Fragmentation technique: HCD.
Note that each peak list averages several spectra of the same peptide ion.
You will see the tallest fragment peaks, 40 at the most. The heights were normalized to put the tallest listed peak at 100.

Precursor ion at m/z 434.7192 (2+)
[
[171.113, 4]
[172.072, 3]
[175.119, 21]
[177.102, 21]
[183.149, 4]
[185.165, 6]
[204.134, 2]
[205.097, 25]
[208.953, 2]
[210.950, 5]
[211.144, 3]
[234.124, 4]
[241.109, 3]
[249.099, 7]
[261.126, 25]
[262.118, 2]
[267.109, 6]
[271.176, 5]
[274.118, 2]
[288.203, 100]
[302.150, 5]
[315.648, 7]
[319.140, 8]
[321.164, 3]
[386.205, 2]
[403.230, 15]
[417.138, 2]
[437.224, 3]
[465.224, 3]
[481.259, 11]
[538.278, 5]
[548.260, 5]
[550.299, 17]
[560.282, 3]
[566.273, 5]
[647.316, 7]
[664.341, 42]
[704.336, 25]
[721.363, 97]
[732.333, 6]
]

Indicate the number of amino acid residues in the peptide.
The peptide has 7 residues.

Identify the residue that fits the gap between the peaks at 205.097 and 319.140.
The residue mass of asparagine (N) is 114.043, which matches the gap of 114.043.

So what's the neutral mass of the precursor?
Using (m/z − 1.00728) × 2, the mass is 867.424 Da.

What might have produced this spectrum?
FGNFDLR
Certainty: almost certain

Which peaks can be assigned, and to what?
GN internal: 172.072
y1: 175.119
a2: 177.102
b2: 205.097
NF-CO internal: 234.124
NF internal: 262.118
y2-NH3: 271.176
y2: 288.203
b3: 319.140
y3-NH3: 386.205
y3: 403.230
y4: 550.299
y5-NH3: 647.316
y5: 664.341
y6-NH3: 704.336
y6: 721.363

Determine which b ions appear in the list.
b2 and b3.